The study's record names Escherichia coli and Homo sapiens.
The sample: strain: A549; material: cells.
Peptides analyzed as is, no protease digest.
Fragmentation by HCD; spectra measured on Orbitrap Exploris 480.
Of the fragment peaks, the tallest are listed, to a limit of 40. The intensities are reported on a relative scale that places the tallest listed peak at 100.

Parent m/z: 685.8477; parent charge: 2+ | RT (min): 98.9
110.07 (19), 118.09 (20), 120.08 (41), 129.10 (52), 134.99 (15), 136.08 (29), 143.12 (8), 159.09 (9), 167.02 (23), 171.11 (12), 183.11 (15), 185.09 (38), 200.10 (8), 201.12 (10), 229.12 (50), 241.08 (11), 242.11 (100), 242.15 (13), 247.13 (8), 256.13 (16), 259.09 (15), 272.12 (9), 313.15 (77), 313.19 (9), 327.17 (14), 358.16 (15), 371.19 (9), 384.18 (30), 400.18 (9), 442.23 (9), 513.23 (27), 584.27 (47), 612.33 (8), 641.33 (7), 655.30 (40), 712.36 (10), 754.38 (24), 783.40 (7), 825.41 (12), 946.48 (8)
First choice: (+42.01)-AAGAAEAAVAAVEEV
Conf.: 0.90
PTMs: acetylation on the N-terminus; Elemental formula: C58H95N15O23; Precursor error: +6.1 ppm; Share of listed intensity explained: 62%; Backbone bonds with an ion: 10 of 14; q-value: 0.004; Source protein: Glutaredoxin-3 (GLRX3, O76003); Position in protein: 2-16; Precursor neutral mass: 1369.681 Da
Ions assigned:
* 118.09 = y1
* 247.13 = y2
* 185.09 = b2
* 242.11 = b3
* 313.15 = b4
* 513.23 = b6
* 584.27 = b7
* 655.30 = b8
* 754.38 = b9
* 825.41 = b10
* 229.12 = y2-H2O
* 358.16 = y3-H2O
* 143.12 = AV-CO internal
* 171.11 = AV internal
* 200.10 = AGA internal
* 241.08 = EE-H2O internal
* 242.15 = AAV internal
* 259.09 = EE internal
* 272.12 = AAE internal
* 313.19 = AAVA internal
* 371.19 = EAAV internal